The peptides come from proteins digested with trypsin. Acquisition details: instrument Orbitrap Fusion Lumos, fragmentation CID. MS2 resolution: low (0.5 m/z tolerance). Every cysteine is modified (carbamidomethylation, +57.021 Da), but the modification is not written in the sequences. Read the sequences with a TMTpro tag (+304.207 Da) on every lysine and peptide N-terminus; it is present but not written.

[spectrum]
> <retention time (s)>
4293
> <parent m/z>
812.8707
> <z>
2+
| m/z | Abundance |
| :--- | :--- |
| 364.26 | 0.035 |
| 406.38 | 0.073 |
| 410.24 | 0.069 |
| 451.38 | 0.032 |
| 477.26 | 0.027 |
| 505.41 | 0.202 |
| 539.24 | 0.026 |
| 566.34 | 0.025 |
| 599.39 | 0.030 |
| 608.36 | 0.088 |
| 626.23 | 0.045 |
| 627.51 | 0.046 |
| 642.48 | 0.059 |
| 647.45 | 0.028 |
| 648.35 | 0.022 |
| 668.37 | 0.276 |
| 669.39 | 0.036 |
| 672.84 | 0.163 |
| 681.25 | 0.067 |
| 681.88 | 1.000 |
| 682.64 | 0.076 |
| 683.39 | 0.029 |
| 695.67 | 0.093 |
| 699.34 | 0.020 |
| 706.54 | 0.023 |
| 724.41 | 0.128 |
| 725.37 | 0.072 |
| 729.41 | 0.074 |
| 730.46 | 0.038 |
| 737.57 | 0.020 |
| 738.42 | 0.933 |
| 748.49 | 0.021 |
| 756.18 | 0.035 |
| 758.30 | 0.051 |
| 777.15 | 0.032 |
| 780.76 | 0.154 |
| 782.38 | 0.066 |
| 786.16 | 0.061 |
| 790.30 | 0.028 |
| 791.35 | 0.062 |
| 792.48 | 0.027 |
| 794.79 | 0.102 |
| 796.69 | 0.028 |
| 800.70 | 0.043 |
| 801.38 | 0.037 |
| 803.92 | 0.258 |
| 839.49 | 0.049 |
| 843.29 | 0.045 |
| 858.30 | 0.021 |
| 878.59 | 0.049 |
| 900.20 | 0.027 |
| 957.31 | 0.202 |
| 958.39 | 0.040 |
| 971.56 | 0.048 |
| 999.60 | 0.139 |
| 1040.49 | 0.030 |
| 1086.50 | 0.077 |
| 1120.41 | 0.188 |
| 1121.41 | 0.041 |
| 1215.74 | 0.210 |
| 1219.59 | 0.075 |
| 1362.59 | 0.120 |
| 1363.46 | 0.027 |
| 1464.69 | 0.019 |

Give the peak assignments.
406.38: b_1+
410.24: y_3+
477.26: a_2+
505.41: b_2+
539.24: y_4+
608.36: y_5-H2O+
626.23: y_5+
668.37: b_3+
669.39: b_3+ iso1
782.38: b_5+
786.16: y_6+
803.92: parent-H2O++
839.49: b_6+
843.29: y_7+
900.20: y_8+
957.31: y_9+
958.39: y_9+ iso1
971.56: a_7+
999.60: b_7+
1086.50: b_8+
1120.41: y_10+
1121.41: y_10+ iso1
1215.74: b_9+
1219.59: y_11+
1362.59: b_10+
1363.46: b_10+ iso1

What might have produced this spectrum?
TVYGGGCSEM[Oxidation]LM (high, 99%)

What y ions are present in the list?
y3, y4, y5, y6, y7, y8, y9, y10 and y11.

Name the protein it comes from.
T-complex protein 1 subunit beta (CCT2, P78371), residues 406 to 417.

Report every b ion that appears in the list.
b1, b2, b3, b5, b6, b7, b8, b9 and b10.

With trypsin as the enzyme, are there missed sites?
No.